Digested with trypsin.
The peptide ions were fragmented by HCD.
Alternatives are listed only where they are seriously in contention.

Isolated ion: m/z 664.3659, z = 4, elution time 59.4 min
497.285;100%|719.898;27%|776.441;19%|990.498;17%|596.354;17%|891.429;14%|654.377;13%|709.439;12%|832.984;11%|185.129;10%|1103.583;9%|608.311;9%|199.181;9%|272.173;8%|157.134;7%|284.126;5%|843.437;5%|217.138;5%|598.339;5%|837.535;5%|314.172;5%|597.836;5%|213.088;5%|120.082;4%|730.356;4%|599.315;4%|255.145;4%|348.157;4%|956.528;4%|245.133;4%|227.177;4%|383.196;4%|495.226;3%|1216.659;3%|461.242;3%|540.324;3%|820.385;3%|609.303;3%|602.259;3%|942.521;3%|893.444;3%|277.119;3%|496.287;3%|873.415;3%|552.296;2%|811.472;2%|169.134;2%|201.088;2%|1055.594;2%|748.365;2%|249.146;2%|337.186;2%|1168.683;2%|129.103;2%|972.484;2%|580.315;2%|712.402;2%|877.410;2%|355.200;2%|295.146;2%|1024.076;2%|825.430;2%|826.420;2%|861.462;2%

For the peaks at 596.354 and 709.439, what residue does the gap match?
The gap comes to 113.085. The residue that fits is leucine or isoleucine (L/I), residue mass 113.084.

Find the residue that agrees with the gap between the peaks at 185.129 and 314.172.
Observed 129.043, residue mass 129.043, matched to glutamate (E).

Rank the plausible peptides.
IAEFFPDAVLIMLDNQKLVPQPR
Confidence in the match: 99%
Other possibilities: none in contention

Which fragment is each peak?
{"y(2)": 272.173, "y(4)": 497.285, "y(4)++": 249.146, "y(5)": 596.354, "y(6)": 709.439, "y(7)": 837.535, "y(9)++": 540.324, "y(10)++": 597.836, "y(11)++": 654.377, "y(12)++": 719.898, "y(13)++": 776.441, "y(14)++": 832.984, "y(18)++": 1024.076, "b(2)": 185.129, "b(3)": 314.172, "b(4)": 461.242, "b(5)": 608.311, "b(7)": 820.385, "b(8)": 891.429, "b(9)": 990.498, "b(10)": 1103.583, "b(11)": 1216.659, "y(2)-NH3": 255.145, "b(8)-H2O": 873.415, "b(9)-H2O": 972.484, "a(2)": 157.134, "a(5)": 580.315, "int(LI-CO)": 199.181, "int(AE)": 201.088, "int(PD)": 213.088, "int(IM-CO)": 217.138, "int(LI)": 227.177, "int(IM)": 245.133, "int(EF)": 277.119, "int(PDA)": 284.126, "int(FF)": 295.146, "int(AEF)": 348.157, "int(PDAV)": 383.196, "int(AEFF)": 495.226, "imm(F)": 120.082, "y(10)++ isotope": 598.339}

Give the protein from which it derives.
ER membrane protein complex subunit 9 (EMC9, Q9Y3B6), residues 104 to 126.

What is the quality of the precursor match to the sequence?
The m/z should be 664.3648 in theory, so the error is +1.6 ppm.

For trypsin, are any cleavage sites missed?
The peptide has 1, after K17.

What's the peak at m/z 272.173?
The ion at m/z 272.173 is y(2), corresponding to the last 2 residues (PR), charge 1+.